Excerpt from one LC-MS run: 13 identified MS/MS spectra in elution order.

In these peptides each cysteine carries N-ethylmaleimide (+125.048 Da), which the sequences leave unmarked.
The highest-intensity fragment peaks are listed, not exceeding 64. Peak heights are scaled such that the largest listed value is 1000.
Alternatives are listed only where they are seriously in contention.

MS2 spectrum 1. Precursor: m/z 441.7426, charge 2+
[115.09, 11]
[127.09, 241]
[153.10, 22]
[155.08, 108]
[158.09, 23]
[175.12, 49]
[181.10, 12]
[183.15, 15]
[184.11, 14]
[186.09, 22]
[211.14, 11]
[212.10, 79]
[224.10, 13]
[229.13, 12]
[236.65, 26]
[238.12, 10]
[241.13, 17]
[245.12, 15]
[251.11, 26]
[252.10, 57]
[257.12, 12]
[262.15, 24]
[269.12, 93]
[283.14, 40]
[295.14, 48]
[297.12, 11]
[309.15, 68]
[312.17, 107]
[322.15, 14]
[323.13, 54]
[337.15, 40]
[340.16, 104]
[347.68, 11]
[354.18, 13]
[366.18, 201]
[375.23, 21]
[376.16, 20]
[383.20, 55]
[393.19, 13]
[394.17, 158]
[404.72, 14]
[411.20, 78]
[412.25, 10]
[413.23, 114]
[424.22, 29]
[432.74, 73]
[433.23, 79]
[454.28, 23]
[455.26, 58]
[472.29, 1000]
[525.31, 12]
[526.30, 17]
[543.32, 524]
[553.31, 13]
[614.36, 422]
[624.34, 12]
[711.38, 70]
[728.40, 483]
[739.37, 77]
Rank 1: GPNAAPLSR 99%
PTMs: none | Explained intensity: 88% | Neutral mass: 881.471 Da
Marked peaks:
- 472.29: y4
- 543.32: y5
- 728.40: y7
- 614.36: y6
- 127.09: a2
- 394.17: b5-NH3
- 413.23: y8++
- 155.08: b2
- 312.17: a4
- 340.16: b4
- 269.12: b3
- 433.23: prec-NH3++
- 212.10: int PN
- 411.20: b5
- 432.74: prec-H2O++
- 711.38: y7-NH3
- 455.26: y4-NH3
- 252.10: b3-NH3
- 383.20: a5
- 323.13: b4-NH3
- 175.12: y1
- 283.14: int PNA
- 251.11: b3-H2O
- 236.65: y4++
- 262.15: y2
- 158.09: y1-NH3
- 454.28: y4-H2O
- 186.09: int NA
- 375.23: y3
- 526.30: y5-NH3
- 241.13: a3
- 245.12: y2-NH3
- 183.15: int PL-CO
- 404.72: y8-NH3++
- 184.11: int PN-CO
- 322.15: b4-H2O
- 354.18: int PNAA
- 393.19: b5-H2O
- 525.31: y5-H2O
- 257.12: int NAA
- 211.14: int PL

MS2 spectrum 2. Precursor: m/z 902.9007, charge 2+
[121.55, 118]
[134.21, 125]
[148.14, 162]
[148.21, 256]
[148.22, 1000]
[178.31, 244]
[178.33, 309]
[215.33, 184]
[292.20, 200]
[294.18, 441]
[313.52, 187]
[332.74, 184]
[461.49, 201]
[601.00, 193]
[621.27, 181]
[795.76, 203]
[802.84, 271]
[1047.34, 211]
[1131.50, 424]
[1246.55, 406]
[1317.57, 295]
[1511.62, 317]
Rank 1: LSEASADSYSDNRDFK 90%
PTMs: none | Explained intensity: 35% | Neutral mass: 1803.787 Da
Marked peaks:
- 294.18: y2
- 1131.50: y9
- 1246.55: y10
- 1511.62: b14
- 1317.57: y11
- 802.84: y14++

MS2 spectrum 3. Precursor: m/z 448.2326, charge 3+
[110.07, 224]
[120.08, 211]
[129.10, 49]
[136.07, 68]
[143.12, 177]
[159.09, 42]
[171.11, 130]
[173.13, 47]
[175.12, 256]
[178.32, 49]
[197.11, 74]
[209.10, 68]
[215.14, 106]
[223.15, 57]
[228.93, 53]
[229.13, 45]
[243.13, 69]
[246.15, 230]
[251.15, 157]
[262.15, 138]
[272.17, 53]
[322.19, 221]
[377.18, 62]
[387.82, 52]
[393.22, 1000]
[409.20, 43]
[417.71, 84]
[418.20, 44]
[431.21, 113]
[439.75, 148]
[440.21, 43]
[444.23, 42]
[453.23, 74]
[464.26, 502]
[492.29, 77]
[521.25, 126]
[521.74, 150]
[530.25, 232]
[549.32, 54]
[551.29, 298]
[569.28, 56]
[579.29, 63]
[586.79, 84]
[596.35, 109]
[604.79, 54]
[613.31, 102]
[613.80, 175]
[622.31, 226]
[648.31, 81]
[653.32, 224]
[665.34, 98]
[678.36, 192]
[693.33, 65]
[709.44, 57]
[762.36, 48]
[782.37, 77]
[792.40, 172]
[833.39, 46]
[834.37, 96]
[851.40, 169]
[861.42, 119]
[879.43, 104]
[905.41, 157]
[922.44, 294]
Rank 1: VALHAGENSAFAR 99%
PTMs: none | Explained intensity: 77% | Neutral mass: 1341.676 Da
Marked peaks:
- 393.22: y3
- 464.26: y4
- 551.29: y5
- 922.44: y9
- 175.12: y1
- 530.25: y10++
- 246.15: y2
- 622.31: y12++
- 110.07: immonium H
- 322.19: int ALH
- 120.08: immonium F
- 678.36: b7
- 143.12: a2
- 613.80: y12-NH3++
- 792.40: b8
- 851.40: y8
- 251.15: int LH
- 905.41: y9-NH3
- 521.74: y10-NH3++
- 171.11: b2
- 521.25: y10-H2O++
- 861.42: b9-H2O
- 431.21: b9-H2O++
- 879.43: b9
- 613.31: y12-H2O++
- 665.34: y6
- 834.37: y8-NH3
- 586.79: y11++
- 648.31: y6-NH3
- 492.29: b5
- 197.11: y3++
- 209.10: int HA
- 223.15: int LH-CO
- 549.32: b6
- 833.39: y8-H2O
- 229.13: y2-NH3
- 440.21: b9++

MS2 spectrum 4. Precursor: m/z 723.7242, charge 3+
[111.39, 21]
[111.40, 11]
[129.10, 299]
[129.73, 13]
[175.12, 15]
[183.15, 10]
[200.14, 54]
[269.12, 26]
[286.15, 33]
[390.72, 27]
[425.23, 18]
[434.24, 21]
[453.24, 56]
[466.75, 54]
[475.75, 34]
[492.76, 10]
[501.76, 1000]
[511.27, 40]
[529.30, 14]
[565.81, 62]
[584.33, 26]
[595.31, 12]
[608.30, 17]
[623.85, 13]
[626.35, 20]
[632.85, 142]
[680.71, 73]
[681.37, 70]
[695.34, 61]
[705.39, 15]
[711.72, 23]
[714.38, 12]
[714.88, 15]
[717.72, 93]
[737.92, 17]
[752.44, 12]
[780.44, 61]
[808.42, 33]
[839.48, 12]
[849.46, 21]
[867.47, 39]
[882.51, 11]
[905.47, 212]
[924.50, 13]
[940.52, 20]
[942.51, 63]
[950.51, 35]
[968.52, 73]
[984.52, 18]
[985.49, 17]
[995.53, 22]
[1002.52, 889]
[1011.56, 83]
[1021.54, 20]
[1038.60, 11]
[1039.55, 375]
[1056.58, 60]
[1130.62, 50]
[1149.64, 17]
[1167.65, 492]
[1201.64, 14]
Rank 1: ERPAGGIVSTAKPPLSSTSSAR 99%
PTMs: none | Explained intensity: 88% | Neutral mass: 2168.151 Da
Marked peaks:
- 501.76: y10++
- 1002.52: y10
- 1167.65: b12
- 1039.55: b11
- 905.47: y9
- 632.85: b13++
- 717.72: prec-H2O+++
- 1011.56: y21-H2O++
- 680.71: y21+++
- 968.52: b10
- 681.37: b7
- 942.51: y20++
- 565.81: y11++
- 780.44: b8
- 695.34: y7
- 453.24: y9++
- 200.14: int AK
- 1130.62: y11
- 511.27: b11-H2O++
- 867.47: b9
- 950.51: b10-H2O
- 475.75: b10-H2O++
- 286.15: b2
- 808.42: y8
- 390.72: b8++
- 269.12: b2-NH3
- 584.33: b12++
- 434.24: b9++
- 849.46: b9-H2O
- 1021.54: b11-H2O
- 940.52: a10
- 425.23: b9-H2O++
- 984.52: y10-H2O
- 608.30: y6
- 1149.64: b12-H2O
- 737.92: b15++
- 985.49: y10-NH3
- 175.12: y1
- 1201.64: y12
- 623.85: b13-H2O++
- 752.44: a8
- 839.48: a9
- 492.76: y10-H2O++

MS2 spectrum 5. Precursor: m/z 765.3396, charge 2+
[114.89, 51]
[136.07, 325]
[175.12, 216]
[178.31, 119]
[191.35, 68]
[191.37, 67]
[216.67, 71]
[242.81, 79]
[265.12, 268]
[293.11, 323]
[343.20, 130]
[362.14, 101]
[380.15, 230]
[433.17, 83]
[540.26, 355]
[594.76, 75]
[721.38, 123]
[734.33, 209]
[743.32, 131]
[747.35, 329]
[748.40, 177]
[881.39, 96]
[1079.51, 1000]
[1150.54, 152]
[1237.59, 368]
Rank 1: YESAPTFSQEAGDK 90%
PTMs: none | Explained intensity: 68% | Neutral mass: 1528.665 Da
Marked peaks:
- 1079.51: y10
- 1237.59: y12
- 540.26: y10++
- 136.07: immonium Y
- 293.11: b2
- 265.12: a2
- 380.15: b3
- 734.33: y7
- 1150.54: y11
- 362.14: b3-H2O
- 881.39: y8
- 433.17: b4-H2O

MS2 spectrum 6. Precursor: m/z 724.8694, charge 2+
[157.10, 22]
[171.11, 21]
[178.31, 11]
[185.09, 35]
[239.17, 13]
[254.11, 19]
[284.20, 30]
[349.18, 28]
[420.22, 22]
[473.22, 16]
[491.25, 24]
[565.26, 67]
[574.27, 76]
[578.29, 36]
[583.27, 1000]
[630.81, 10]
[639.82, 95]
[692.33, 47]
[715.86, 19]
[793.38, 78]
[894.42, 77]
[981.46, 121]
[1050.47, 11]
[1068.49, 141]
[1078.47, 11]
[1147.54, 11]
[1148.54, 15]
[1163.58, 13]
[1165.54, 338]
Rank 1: LGLPSSTTNSAASSR 99%
PTMs: none | Explained intensity: 94% | Neutral mass: 1447.724 Da
Marked peaks:
- 583.27: y12++
- 1165.54: y12
- 1068.49: y11
- 981.46: y10
- 639.82: y13++
- 793.38: y8
- 894.42: y9
- 574.27: y12-H2O++
- 692.33: y7
- 578.29: y6
- 185.09: int PS
- 284.20: b3
- 349.18: y3
- 491.25: y5
- 420.22: y4
- 157.10: int PS-CO
- 171.11: b2
- 715.86: prec-H2O++
- 1148.54: y12-H2O isotope
- 1050.47: y11-H2O
- 1147.54: y12-H2O
- 630.81: y13-H2O++

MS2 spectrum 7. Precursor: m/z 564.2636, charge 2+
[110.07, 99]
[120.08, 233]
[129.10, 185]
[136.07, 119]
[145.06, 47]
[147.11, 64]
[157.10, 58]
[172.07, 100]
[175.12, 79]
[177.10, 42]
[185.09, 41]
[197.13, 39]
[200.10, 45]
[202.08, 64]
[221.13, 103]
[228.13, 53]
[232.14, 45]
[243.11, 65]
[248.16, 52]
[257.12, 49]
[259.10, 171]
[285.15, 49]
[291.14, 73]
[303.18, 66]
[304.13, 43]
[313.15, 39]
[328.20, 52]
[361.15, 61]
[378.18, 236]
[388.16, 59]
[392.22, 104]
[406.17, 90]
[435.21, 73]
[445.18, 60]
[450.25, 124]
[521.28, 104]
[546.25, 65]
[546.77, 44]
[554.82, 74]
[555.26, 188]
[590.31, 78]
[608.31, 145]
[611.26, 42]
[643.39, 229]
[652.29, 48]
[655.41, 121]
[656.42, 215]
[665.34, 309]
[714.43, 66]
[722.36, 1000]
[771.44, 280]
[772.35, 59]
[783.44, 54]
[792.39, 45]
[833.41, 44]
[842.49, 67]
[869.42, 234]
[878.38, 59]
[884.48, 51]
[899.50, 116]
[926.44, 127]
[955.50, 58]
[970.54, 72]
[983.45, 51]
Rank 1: SGGGFGGSAFAGR 99%
PTMs: none | Explained intensity: 52% | Neutral mass: 1126.513 Da
Marked peaks:
- 722.36: y8
- 665.34: y7
- 378.18: a5
- 869.42: y9
- 120.08: immonium F
- 555.26: prec-H2O++
- 259.10: b4
- 608.31: y6
- 926.44: y10
- 450.25: y4
- 521.28: y5
- 172.07: int GGG
- 406.17: b5
- 175.12: y1
- 435.21: y9++
- 303.18: y3
- 202.08: b3
- 445.18: b6-H2O
- 878.38: b11-H2O
- 388.16: b5-H2O
- 145.06: b2
- 232.14: y2

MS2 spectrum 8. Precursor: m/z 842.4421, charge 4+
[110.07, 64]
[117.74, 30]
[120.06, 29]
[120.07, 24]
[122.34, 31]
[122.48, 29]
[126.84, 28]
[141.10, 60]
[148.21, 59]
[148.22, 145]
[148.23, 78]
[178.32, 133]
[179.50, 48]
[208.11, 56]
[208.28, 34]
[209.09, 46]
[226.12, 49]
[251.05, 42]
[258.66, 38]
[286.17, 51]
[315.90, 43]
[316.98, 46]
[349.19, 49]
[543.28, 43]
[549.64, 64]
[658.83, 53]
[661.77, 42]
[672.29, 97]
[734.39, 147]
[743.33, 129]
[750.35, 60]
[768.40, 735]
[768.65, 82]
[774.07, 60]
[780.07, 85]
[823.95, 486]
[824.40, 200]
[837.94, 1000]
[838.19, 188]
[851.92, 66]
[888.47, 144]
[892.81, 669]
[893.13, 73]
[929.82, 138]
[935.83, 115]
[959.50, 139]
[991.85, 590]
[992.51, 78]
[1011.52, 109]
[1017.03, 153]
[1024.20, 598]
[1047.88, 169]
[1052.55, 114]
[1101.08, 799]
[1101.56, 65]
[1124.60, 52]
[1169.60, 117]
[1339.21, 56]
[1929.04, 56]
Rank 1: QPAPPAEPLQHPAGSIEPPATRPVQTPTQPTR 90%
PTMs: none | Explained intensity: 77% | Neutral mass: 3365.739 Da
Marked peaks:
- 837.94: prec-H2O++++
- 1101.08: y21++
- 768.40: y29++++
- 892.81: y25+++
- 1024.20: y29+++
- 991.85: y28+++
- 823.95: y15++
- 838.19: prec-NH3++++
- 1047.88: y30+++
- 1017.03: y19++
- 734.39: y21+++
- 888.47: y16++
- 959.50: y27+++
- 1169.60: y22++
- 935.83: y26+++
- 1052.55: y20++
- 1011.52: b10-H2O
- 780.07: y22+++
- 768.65: y29++++ isotope
- 851.92: b17-H2O++
- 110.07: immonium H
- 549.64: y15+++
- 208.11: b2-H2O
- 658.83: b13-H2O++
- 1124.60: y10
- 226.12: b2
- 209.09: b2-NH3

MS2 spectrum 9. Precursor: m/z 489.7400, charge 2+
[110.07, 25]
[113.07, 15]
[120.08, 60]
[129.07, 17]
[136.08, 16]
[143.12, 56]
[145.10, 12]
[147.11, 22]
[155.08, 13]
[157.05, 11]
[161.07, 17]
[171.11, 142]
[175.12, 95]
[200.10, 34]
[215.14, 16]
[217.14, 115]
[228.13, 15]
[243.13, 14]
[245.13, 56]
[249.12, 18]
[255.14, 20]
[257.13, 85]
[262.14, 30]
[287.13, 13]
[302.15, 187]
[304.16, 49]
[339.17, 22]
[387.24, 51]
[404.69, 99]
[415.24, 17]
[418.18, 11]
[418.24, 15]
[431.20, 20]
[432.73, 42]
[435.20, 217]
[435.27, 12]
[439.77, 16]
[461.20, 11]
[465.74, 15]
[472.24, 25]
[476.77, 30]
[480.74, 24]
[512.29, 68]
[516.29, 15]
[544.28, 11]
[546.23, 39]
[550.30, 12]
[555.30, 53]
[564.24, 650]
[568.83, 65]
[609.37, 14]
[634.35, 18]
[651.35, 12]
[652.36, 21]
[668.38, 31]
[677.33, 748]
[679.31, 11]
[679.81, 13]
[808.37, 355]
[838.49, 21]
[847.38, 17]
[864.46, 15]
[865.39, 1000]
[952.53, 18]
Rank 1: LGMLEMER 99%
PTMs: none | Explained intensity: 81% | Neutral mass: 977.465 Da
Marked peaks:
- 865.39: y7
- 677.33: y5
- 564.24: y4
- 808.37: y6
- 435.20: y3
- 302.15: b3
- 171.11: b2
- 217.14: int ML-CO
- 404.69: y6++
- 175.12: y1
- 143.12: a2
- 245.13: int ML
- 387.24: a4
- 304.16: y2
- 546.23: y4-H2O
- 480.74: prec-H2O++
- 339.17: y5++
- 431.20: int GMLE
- 847.38: y7-H2O
- 415.24: b4
- 215.14: int LE-CO
- 516.29: a5
- 243.13: int LE
- 287.13: y2-NH3
- 418.18: y3-NH3
- 544.28: b5
Further peaks fit a co-eluting peptide: AGAMLANGLIHSGVR (3+), giving b2 129.07, b3 200.10, y4 418.24, y5 555.30, y6 668.38, y8 838.49, y9 952.53

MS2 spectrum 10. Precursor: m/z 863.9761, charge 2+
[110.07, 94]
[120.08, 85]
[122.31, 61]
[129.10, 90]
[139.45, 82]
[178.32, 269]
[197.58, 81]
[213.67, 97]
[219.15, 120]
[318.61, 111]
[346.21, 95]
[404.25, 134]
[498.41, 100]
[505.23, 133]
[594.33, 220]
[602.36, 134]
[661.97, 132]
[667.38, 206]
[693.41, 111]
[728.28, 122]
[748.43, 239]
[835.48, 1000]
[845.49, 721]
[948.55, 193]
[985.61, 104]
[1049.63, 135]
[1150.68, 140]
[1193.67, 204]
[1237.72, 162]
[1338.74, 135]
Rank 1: FVAATSTTLPAPPGQLR 90%
PTMs: none | Explained intensity: 37% | Neutral mass: 1725.938 Da
Marked peaks:
- 835.48: y8
- 667.38: y6
- 948.55: y9
- 1150.68: y11
- 1338.74: y13
- 1049.63: y10
- 219.15: a2
- 120.08: immonium F

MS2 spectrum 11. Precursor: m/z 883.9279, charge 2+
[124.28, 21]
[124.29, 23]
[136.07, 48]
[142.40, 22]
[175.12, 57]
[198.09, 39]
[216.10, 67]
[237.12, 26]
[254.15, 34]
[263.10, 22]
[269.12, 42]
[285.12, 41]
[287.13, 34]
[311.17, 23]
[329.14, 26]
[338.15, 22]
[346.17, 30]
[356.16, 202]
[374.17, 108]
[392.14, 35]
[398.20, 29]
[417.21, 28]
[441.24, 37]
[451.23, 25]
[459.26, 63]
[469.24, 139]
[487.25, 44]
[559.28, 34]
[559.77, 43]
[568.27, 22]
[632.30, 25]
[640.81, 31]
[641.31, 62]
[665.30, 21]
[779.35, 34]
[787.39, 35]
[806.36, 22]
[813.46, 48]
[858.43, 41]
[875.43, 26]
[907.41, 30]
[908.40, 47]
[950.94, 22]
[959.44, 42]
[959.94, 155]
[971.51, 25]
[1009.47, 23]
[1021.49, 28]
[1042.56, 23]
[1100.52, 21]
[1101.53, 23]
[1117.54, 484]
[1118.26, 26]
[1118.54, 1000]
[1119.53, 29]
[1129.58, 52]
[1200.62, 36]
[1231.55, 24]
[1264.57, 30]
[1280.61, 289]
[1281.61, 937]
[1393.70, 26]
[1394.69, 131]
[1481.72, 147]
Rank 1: ASQSIYPLQNCYVR 99%
PTMs: only the fixed ones | Explained intensity: 34% | Neutral mass: 1765.841 Da
Marked peaks:
- 1117.54: y8
- 1280.61: y9
- 356.16: b4-H2O
- 469.24: b5-H2O
- 374.17: b4
- 459.26: a5
- 175.12: y1
- 136.07: immonium Y
- 487.25: b5
- 269.12: b3-H2O
- 559.28: y8++
- 287.13: b3
- 779.35: y5
- 640.81: y9++
- 346.17: a4
- 907.41: y6
- 1393.70: y10
- 875.43: prec-NH3++
- 632.30: b6-H2O
- 1101.53: y8-NH3 isotope
- 1100.52: y8-NH3
- 665.30: y4

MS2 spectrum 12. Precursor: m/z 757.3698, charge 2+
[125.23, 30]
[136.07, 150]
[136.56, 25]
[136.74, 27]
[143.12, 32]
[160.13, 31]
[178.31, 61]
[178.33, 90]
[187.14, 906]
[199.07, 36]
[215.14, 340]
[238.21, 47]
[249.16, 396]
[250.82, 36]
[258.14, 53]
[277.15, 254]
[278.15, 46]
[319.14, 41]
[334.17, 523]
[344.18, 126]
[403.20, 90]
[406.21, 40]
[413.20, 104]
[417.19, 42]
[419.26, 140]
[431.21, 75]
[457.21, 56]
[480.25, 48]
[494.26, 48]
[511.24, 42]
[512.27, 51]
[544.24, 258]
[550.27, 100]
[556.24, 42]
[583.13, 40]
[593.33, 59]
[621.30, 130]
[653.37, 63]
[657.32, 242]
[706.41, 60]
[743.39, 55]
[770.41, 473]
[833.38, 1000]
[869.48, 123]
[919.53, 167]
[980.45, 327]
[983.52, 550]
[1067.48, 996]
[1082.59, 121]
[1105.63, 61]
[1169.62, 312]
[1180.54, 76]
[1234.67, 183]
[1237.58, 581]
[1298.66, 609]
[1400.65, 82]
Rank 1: IYGISFPDTNQMK 99%
PTMs: none | Explained intensity: 44% | Neutral mass: 1512.725 Da
Marked peaks:
- 833.38: y7
- 1067.48: y9
- 1237.58: y11
- 334.17: b3
- 249.16: a2
- 980.45: y8
- 277.15: b2
- 136.07: immonium Y
- 621.30: y5
- 1400.65: y12
- 258.14: int GIS
- 278.15: y2
- 417.19: y7++
- 556.24: int PDTNQ
- 406.21: y3
Further peaks fit a co-eluting peptide: TIESVNVIISM[+15.9949]YK (2+), giving b2 215.14, b3 344.18, b4 431.21, y3 457.21, y4 544.24, y5 657.32, b7 743.39, y6 770.41, y7 869.48, y8 983.52, y9 1082.59, y10 1169.62, y11 1298.66

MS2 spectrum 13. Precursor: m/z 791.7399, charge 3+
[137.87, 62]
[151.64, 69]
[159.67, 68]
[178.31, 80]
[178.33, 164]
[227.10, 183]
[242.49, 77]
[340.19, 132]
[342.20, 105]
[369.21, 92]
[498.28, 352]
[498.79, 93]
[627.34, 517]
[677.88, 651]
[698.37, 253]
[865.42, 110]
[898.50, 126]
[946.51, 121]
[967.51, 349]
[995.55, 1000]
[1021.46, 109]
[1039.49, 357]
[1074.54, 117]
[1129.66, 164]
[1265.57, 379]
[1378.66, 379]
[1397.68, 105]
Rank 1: AEANKPCSLPELPSLAPASQPK 90%
PTMs: only the fixed ones | Explained intensity: 64% | Neutral mass: 2372.198 Da
Marked peaks:
- 995.55: y10
- 627.34: y6
- 1378.66: b12
- 1265.57: b11
- 1039.49: b9
- 498.28: y10++
- 698.37: y7
- 227.10: int PE
- 340.19: int LPE
- 898.50: y9
- 865.42: b16-NH3++
- 1021.46: b9-H2O
- 369.21: int PSLA

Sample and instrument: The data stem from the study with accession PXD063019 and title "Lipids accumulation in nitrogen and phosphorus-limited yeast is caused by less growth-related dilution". Species listed for the study: Yarrowia lipolytica and Rhodotorula toruloides. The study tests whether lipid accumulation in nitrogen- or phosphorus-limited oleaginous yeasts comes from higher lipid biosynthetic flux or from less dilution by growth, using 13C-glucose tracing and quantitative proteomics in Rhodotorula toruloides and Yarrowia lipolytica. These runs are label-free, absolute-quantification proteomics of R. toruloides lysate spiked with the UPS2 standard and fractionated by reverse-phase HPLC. Sample conditions: strain: IFO0880; material: cells; method: label-free data-dependent acquisition, Orbitrap Fusion Lumos. Proteins were digested with trypsin. These are HCD spectra.